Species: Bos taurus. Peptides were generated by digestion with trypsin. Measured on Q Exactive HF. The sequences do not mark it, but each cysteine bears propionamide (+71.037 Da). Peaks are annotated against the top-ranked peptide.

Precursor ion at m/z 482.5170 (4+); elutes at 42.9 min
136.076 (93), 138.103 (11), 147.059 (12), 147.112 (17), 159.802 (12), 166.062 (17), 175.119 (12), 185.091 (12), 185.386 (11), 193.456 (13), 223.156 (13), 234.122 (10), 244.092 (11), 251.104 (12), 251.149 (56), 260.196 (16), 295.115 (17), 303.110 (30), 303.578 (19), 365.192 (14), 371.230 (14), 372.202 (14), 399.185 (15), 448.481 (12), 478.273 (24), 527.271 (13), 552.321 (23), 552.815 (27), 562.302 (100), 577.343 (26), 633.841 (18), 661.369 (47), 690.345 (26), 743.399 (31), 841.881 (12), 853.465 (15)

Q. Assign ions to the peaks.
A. 136.08 imm Y | 147.11 y1 | 185.09 PS internal | 223.16 a2 | 251.15 b2 | 260.20 y2 | 303.11 CQ internal | 365.19 b3 | 371.23 y3-NH3 | 399.19 PSVD internal | 478.27 b4 | 562.30 y4 | 577.34 b5 | 633.84 b11(2+) | 661.37 y5

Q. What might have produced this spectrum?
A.
  LHNLVKPSVDYVCQLK (confidence 99%)

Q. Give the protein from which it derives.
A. Glutathione S-transferase LANCL1 (LANCL1, F1MVX2), residues 240 to 255.

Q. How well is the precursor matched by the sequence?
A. The deviation from the calculated m/z of 482.5172 is -0.4 ppm.